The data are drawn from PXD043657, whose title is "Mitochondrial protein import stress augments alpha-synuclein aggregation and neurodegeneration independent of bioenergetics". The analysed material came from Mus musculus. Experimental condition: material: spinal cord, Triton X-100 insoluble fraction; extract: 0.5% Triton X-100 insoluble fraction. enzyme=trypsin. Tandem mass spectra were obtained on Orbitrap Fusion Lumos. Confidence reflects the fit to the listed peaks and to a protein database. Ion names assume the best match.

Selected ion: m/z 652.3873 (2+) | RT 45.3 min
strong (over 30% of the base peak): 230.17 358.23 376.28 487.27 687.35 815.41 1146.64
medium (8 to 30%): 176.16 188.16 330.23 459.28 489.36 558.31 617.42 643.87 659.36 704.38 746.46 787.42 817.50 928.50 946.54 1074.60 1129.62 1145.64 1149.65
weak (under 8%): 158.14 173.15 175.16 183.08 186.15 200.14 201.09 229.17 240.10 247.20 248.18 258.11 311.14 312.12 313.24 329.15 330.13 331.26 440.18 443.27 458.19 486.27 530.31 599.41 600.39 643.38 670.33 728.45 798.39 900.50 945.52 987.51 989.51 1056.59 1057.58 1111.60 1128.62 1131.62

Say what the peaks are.
y1	376.28
y2	489.36
y3	617.42
y4	746.46
y5	817.50
y6	946.54
b1	358.23
b2	487.27
b3	558.31
b4	687.35
b5	815.41
b6	928.50
y3-H2O	599.41
y3-NH3	600.39
y4-H2O	728.45
b4-NH3	670.33
b5-NH3	798.39
a1	330.23
a2	459.28
a3	530.31
a4	659.36
a5	787.42
a6	900.50
p-H2O++	643.38
p-NH3++	643.87
int EA-H2O	183.08
int EA	201.09
int EQ-H2O	240.10
int EQ	258.11
int AEQ-H2O	311.14
int EAE-H2O	312.12
int AEQ	329.15
int EAE	330.13
int EAEQ	458.19
cleaved tag	230.17

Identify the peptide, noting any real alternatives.
[TMT6plex]-QEAEQLK[TMT6plex], near certain

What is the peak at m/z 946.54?
m/z 946.54 corresponds to y6, i.e. the last 6 residues (EAEQLK), charge 1+.